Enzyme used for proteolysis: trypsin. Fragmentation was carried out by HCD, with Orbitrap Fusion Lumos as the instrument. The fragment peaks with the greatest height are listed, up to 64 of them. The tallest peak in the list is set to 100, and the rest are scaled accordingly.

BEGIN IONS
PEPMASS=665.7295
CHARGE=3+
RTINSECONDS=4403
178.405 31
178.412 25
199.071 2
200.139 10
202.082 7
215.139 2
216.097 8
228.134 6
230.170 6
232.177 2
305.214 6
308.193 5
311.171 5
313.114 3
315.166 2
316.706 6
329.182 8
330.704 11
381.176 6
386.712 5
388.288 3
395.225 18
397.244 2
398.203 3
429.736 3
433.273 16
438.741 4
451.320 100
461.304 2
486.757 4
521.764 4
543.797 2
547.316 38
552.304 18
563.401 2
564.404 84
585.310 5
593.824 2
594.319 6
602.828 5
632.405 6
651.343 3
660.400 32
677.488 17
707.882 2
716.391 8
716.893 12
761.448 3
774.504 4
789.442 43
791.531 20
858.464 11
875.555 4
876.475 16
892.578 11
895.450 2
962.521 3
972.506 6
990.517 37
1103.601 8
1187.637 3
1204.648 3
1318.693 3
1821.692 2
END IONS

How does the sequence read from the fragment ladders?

The neutral mass calculated from the precursor m/z 665.7295 and charge 3+ is 1994.167 Da.

y series, C-terminal residue first, counted from water plus a proton (19.018):
y1 451.320: +432.302 = K(+304.21)
y2 564.404: +113.084 = L/I
y3 677.488: +113.084 = L/I
y4 791.531: +114.043 = N
y5 892.578: +101.047 = T
Between the last y ion and the whole peptide (MH+): 1102.60 = a gap, left open

b series | from N-terminus | start H+ (1.007):
b1 433.273: +432.266 = Q with the terminal +304.21
b2 547.316: +114.043 = N
b3 660.400: +113.084 = L/I
b4 789.442: +129.042 = E
b5 876.475: +87.033 = S
b6 990.517: +114.042 = N
b7 1103.601: +113.084 = L/I
b8 1204.648: +101.047 = T
b9 1318.693: +114.045 = N
The gap from the last b ion to the whole peptide (MH+, less water) is 658.47, which corresponds to a gap, left open

Matched to (+304.21)-QNLESNLTNLIK(+304.21), 1994.166 Da calc. Note that the steps do not separate L from I.

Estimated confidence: secure
Peak annotations: int(NL-28) at 200.14, int(SN) at 202.08, int(LT) at 215.14, int(TN) at 216.10, int(NL) at 228.13, tag ion at 305.21, int(NLT-18) at 311.17, int(SNL) at 315.17, int(NLT) at 329.18, b1 at 433.27, y1 at 451.32, b2 at 547.32, y2 at 564.40, a3 at 632.41, b3 at 660.40, y3 at 677.49, a4 at 761.45, y4-17 at 774.50, b4 at 789.44, y4 at 791.53, b5-18 at 858.46, y5-17 at 875.56, b5 at 876.48, y5 at 892.58, a6 at 962.52, b6-18 at 972.51, b6 at 990.52, b7 at 1103.60, b8 at 1204.65, b9 at 1318.69